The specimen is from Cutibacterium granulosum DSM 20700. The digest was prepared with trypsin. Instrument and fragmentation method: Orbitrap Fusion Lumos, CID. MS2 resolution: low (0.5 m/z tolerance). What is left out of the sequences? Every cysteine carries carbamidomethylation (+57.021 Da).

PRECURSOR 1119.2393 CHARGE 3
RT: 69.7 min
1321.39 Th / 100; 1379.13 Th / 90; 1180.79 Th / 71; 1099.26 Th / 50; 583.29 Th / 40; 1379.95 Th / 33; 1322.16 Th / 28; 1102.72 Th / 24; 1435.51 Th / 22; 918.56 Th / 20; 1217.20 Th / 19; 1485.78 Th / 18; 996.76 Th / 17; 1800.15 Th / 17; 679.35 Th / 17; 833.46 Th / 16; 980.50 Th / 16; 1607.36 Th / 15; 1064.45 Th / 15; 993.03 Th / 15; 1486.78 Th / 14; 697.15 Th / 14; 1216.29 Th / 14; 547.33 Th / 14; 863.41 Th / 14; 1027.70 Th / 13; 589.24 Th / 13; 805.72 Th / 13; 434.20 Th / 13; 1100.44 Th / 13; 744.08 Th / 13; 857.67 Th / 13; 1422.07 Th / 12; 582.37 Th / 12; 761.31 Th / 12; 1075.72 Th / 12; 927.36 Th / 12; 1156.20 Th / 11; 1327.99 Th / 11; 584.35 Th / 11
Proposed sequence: GNLTTIDPLAYPDM(ox)VNAVTHAAGVITDSGGLQK
Estimated confidence: very likely, 90%
Theoretical neutral mass: 3354.6766 Da
Mass error: +5.8 ppm
Matched intensity: 56%
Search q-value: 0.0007
Precursor neutral mass: 3354.696 Da
Peak assignments:
mz,ion
589.24,y6
918.56,y9
1099.26,y22++
1180.79,y23++
1216.29,y24++
1321.39,y26++
1379.13,y27++
1435.51,y28++
1485.78,y29++
996.76,b10
582.37,b6-H2O
583.29,b6-NH3
857.67,b16-H2O++
993.03,y20++ or b19-H2O++
584.35,b6-NH3 iso1